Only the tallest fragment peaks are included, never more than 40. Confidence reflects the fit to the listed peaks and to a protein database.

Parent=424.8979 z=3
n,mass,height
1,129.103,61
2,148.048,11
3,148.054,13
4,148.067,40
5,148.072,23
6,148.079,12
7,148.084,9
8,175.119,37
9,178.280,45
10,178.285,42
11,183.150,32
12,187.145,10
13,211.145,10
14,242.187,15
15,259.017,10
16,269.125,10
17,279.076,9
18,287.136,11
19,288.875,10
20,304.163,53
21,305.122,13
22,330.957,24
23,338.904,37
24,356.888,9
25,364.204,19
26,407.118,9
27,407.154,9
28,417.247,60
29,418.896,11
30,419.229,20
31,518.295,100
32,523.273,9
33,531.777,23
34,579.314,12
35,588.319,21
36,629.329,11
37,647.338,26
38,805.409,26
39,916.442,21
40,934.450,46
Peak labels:
175.119: y1 +R
304.163: y2 +E
417.247: y3 +I
518.295: y4 +T
647.338: y5 +E
805.409: y7 +GT
934.450: y8 +E
531.777: y9++ +K
588.319: y10++ +L
211.145: b2 +PL
287.136: y2-NH3
629.329: y5-H2O
916.442: y8-H2O
579.314: y10-H2O++
183.150: a2
418.896: precursor-H2O+++
242.187: internal LK
What it could be:
- PLKEGTETIER | high
Modifications: none | Molecular formula: C54H93N15O20 | Intensity explained: 53%

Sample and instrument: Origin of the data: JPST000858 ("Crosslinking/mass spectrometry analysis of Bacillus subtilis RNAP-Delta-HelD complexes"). Experimental condition: organism: Bacillus subtilis; material: purified RNA polymerase complex; genotype: RNAP from helD and rpoE (delta) deletion strain; treatment: delta added; extract: SEC-enriched crosslinked peptides; fraction: SEC fraction 6. Peptides were produced with trypsin as the protease. The spectra were recorded on Orbitrap Fusion Lumos.